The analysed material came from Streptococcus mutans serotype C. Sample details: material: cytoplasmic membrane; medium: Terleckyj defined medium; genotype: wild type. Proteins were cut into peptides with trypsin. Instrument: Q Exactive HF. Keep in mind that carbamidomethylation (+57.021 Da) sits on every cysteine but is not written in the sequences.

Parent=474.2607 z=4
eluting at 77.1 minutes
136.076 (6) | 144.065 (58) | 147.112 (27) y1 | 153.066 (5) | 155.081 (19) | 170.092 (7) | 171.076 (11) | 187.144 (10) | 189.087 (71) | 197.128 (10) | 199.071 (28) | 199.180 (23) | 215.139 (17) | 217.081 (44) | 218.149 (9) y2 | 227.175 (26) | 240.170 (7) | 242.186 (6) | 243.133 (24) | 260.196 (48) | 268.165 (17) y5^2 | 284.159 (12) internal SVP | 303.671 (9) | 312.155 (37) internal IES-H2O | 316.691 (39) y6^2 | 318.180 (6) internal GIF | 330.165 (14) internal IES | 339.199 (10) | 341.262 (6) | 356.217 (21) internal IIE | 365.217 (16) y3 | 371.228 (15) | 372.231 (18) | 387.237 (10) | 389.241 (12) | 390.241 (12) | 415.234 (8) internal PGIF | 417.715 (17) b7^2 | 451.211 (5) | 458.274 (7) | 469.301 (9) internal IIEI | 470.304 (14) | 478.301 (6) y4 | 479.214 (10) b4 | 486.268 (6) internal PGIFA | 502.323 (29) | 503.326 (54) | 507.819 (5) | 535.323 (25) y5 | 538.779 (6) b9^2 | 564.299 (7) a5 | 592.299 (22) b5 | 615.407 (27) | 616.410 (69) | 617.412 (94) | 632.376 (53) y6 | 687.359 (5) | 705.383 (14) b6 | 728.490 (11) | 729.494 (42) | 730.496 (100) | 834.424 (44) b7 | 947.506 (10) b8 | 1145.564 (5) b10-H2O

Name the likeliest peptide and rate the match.
FGHHIIEIESVPGIFAK (secure, 99%)

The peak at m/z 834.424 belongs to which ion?
The peak at m/z 834.424 belongs to b7, i.e. the first 7 residues (FGHHIIE), charge 1+.

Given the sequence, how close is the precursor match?
theoretical_mz=474.2610; error=-0.6 ppm.

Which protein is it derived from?
ATP-grasp domain-containing protein (IGS65_001745, A0AAX1K3A0), residues 348 to 364.

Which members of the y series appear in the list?
y1, y2, y3, y4, y5 and y6.